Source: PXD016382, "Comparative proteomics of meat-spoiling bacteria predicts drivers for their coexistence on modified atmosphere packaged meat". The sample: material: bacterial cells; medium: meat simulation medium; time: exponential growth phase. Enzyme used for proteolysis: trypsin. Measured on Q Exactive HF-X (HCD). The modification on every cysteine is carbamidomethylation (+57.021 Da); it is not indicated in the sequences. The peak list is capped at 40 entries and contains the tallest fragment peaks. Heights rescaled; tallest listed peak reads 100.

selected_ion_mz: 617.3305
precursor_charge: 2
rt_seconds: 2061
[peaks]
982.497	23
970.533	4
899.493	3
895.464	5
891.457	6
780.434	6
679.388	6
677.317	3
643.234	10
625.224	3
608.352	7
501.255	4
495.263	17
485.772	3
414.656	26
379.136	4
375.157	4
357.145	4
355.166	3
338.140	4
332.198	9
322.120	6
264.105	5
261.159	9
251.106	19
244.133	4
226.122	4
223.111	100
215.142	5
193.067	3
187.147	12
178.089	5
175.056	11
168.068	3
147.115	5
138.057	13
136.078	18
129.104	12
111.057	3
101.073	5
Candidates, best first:
1) TLQTLDDATQK (confidence 0.90)
Molecular formula: C51H88N14O21
Monoisotopic mass: 1232.6248 Da
Error: +17.5 ppm
Matched intensity: 9%
Protein: Phage tail tape measure protein (CNY62_02425, A0A291BW48)
Neutral mass: 1232.646 Da
Ion assignments: 147.115 (y1), 187.147 (a2), 215.142 (b2), 501.255 (y9-H2O++), 677.317 (y6), 891.457 (y8)